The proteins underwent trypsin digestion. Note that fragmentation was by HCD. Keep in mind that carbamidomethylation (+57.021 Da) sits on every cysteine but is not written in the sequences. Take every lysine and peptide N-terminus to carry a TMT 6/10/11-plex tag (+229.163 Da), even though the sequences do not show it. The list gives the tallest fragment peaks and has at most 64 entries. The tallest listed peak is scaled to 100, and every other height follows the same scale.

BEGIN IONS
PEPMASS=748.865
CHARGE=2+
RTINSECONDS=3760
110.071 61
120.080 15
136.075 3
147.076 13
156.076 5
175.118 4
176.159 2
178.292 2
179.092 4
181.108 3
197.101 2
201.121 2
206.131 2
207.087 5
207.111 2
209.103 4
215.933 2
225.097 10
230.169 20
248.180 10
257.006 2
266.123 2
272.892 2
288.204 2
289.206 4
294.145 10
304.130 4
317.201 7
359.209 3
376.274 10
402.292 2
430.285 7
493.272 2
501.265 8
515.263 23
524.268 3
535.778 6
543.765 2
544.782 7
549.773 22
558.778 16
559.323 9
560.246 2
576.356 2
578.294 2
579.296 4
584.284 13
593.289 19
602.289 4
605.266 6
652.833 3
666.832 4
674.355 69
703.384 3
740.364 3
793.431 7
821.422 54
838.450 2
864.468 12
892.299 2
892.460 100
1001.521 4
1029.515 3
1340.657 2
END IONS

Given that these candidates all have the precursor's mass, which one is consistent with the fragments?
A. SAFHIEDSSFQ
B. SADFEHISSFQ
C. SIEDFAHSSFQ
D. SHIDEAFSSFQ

C, i.e. SIEDFAHSSFQ.

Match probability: 99%
Matched peaks:
147.076,y1
294.145,y2
605.266,y5
317.201,b1
430.285,b2
559.323,b3
674.355,b4
821.422,b5
892.460,b6
1029.515,b7
515.263,b7²⁺
558.778,b8²⁺
602.289,b9²⁺
549.773,b8-H2O²⁺
593.289,b9-H2O²⁺
289.206,a1
402.292,a2
793.431,a5
864.468,a6
1001.521,a7
181.108,internal-AH-CO
197.101,internal-HS-CO
207.087,internal-HS-H2O
209.103,internal-AH
225.097,internal-HS
110.071,imm. H
120.080,imm. F
230.169,cleaved tag